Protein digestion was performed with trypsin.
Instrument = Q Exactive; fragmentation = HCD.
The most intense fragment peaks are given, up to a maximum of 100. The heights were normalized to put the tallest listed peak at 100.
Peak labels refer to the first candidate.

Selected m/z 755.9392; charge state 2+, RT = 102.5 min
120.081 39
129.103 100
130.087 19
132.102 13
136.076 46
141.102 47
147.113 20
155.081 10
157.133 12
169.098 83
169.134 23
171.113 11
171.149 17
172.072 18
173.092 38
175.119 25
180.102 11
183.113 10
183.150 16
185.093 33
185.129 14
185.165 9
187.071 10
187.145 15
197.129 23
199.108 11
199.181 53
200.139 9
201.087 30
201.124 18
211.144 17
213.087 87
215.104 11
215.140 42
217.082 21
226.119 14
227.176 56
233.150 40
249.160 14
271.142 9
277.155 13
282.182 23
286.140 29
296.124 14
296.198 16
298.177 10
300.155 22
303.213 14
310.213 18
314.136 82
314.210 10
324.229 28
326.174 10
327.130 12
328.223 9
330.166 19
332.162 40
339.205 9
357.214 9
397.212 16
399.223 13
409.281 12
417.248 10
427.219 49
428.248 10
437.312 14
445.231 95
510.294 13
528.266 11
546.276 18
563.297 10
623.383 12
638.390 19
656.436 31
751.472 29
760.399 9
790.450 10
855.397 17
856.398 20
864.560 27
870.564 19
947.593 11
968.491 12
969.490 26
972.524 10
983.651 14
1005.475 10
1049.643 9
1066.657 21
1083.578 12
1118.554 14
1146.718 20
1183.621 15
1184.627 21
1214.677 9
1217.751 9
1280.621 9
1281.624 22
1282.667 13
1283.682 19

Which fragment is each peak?
445.23 [y4]; 427.22 [y4-H2O]; 215.14 [y2-H2O]; 233.15 [y2]; 751.47 [b7]; 864.56 [b8]; 1066.66 [b10]; 330.17 [y3-H2O]; 638.39 [b6]; 546.28 [y5]; 132.10 [y1]; 947.59 [b9-H2O]; 528.27 [y5-H2O]; 428.25 [b4]; 357.21 [b3]; 1049.64 [b10-NH3]; 339.21 [b3-H2O]; 760.40 [y7]

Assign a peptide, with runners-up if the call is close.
{"KLDAPILLTTPDTL": 0.99}

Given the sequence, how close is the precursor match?
m/z (calc) = 755.9400; error = -1.0 ppm.

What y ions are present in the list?
y1, y2, y4, y5 and y7.